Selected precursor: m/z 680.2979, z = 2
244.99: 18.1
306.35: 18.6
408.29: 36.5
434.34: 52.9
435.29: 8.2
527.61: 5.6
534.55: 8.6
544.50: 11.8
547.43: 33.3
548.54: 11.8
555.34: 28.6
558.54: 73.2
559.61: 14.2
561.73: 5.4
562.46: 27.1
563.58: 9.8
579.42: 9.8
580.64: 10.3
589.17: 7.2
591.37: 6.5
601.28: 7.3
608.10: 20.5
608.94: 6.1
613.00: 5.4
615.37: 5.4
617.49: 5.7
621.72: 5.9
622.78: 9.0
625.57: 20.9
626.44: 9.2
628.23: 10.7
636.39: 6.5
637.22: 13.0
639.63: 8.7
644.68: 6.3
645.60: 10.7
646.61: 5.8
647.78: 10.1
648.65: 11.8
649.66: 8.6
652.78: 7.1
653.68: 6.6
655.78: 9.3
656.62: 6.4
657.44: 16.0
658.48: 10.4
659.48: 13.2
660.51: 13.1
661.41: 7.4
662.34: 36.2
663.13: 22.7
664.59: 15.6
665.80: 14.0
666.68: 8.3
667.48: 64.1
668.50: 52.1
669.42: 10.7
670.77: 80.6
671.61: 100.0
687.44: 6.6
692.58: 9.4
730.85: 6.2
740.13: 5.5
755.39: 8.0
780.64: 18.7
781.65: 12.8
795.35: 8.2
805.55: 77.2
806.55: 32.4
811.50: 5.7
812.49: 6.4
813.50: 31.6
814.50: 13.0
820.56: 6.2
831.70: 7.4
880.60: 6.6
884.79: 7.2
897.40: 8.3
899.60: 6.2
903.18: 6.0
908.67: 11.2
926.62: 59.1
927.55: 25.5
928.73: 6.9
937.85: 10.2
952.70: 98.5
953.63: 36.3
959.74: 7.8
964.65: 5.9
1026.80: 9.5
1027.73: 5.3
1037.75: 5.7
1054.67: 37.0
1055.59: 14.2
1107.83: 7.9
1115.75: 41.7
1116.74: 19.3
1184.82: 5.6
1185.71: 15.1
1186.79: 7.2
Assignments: 306.35 -> y(2)+ | 434.34 -> y(3)+ | 547.43 -> y(4)+ | 805.55 -> y(6)+ | 952.70 -> y(7)+ | 1115.75 -> y(8)+ | 558.54 -> y(8)++ | 408.29 -> b(3)+ | 555.34 -> b(4)+ | 813.50 -> b(6)+ | 926.62 -> b(7)+ | 1054.67 -> b(8)+ | 1185.71 -> b(9)+ | 659.48 -> y(5)-NH3+ | 671.61 -> precursor-H2O++ | 435.29 -> y(3)+ isotope | 548.54 -> y(4)+ isotope | 806.55 -> y(6)+ isotope | 814.50 -> b(6)+ isotope | 927.55 -> b(7)+ isotope | 953.63 -> y(7)+ isotope | 1055.59 -> b(8)+ isotope | 1116.74 -> y(8)+ isotope | 1186.79 -> b(9)+ isotope
First choice: DEYFEELQMR (confidence 99%)
Error: -0.0 ppm | Intensity explained: 49% | Observed mass: 1358.581 Da | Residues the ladder does not order: D1-E2

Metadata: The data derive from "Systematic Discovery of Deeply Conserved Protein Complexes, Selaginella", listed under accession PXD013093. Derived from Selaginella moellendorffii. Conditions of this sample: run type: fraction series; material: green tissue; extract: native protein extract, size exclusion chromatography; fraction: SEC fraction 06. Proteolytic enzyme: trypsin. Acquisition instrument: Orbitrap Fusion Lumos. Fragment masses are of low resolution, good to about 0.5 m/z.